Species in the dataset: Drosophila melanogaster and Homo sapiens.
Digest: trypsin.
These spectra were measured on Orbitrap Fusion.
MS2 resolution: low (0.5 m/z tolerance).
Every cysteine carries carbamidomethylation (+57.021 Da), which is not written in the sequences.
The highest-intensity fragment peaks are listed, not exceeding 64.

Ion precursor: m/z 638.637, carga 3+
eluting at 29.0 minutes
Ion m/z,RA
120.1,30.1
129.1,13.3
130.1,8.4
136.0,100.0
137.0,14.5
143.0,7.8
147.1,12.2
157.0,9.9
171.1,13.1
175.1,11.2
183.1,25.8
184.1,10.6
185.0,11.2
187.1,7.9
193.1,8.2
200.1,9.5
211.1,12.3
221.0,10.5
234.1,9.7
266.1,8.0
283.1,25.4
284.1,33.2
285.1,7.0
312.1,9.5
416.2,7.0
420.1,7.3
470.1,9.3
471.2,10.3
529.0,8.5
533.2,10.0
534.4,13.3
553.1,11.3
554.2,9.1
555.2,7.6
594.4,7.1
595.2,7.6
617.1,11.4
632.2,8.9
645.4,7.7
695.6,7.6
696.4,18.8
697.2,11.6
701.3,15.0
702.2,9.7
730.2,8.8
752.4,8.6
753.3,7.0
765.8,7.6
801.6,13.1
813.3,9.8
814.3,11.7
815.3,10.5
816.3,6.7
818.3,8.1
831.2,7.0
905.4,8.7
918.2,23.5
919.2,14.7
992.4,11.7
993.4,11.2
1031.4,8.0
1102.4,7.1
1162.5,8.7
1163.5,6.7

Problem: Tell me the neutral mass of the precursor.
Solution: Taking the proton mass 1.00728 off the m/z and then multiplying by 3 gives 1912.889 Da.

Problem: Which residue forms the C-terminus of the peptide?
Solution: Lysine, written K.

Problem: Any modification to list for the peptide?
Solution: None to report.

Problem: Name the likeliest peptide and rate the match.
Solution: YGYNGEQALGMLFWHK (near certain)

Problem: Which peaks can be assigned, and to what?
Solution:
120.1	F immonium
129.1	y1-H2O
136.0	Y immonium
147.1	y1
193.1	a2
221.0	b2
266.1	y2-H2O
284.1	y2
470.1	y3
617.1	y4
730.2	y5
765.8	y13^2
918.2	y7
919.2	y7 iso1
1031.4	y8
1102.4	y9

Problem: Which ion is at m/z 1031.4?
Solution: The peak at m/z 1031.4 belongs to y8, i.e. the last 8 residues (LGMLFWHK), charge 1+.